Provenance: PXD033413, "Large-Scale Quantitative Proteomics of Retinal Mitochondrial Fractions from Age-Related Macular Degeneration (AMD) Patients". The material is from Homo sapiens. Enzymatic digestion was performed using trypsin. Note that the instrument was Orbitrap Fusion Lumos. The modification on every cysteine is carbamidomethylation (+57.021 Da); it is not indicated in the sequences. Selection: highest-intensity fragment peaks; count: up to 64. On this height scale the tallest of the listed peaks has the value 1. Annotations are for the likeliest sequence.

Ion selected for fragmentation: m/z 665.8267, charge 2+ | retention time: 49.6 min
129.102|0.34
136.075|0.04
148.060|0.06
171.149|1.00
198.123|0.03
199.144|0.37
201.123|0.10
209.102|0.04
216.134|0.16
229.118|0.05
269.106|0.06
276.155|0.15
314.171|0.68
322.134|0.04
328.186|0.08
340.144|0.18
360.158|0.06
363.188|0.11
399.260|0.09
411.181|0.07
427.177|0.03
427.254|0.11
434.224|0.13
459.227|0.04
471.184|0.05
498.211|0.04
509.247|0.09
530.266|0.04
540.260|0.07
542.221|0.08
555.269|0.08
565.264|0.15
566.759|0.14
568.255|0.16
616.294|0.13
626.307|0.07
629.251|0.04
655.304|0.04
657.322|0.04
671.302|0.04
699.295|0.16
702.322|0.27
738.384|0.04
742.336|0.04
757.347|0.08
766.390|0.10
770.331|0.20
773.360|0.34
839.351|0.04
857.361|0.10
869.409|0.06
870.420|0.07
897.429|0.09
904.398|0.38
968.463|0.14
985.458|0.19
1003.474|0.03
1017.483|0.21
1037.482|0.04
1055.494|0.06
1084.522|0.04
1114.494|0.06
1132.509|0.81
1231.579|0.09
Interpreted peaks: 148.060 y1+ | 276.155 y2+ | 363.188 y3+ | 434.224 y4+ | 565.264 y5+ | 702.322 y6+ | 773.360 y7+ | 904.398 y8+ | 1017.483 y9+ | 509.247 y9++ | 1132.509 y10+ | 566.759 y10++ | 1231.579 y11+ | 616.294 y11++ | 199.144 b2+ | 314.171 b3+ | 427.254 b4+ | 766.390 b7+ | 897.429 b8+ | 968.463 b9+ | 1055.494 b10+ | 1114.494 y10-H2O+ | 1037.482 b10-H2O+ | 171.149 a2+ | 399.260 a4+ | 198.123 internal SK-H2O | 201.123 internal DL-CO | 209.102 internal AH | 216.134 internal SK | 229.118 internal DL | 269.106 internal HM | 328.186 internal VDL | 340.144 internal MAH | 360.158 internal DLM | 411.181 internal AHMA | 427.177 internal HMAS | 459.227 internal VDLM | 471.184 internal MAHM
Best candidate: VVDLMAHMASKE
Probability correct: 99%
Modified residues: none
Formula: C56H95N15O18S2
Theoretical neutral mass: 1329.6421 Da
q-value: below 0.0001
Protein's organism: Homo sapiens
Neutral mass: 1329.639 Da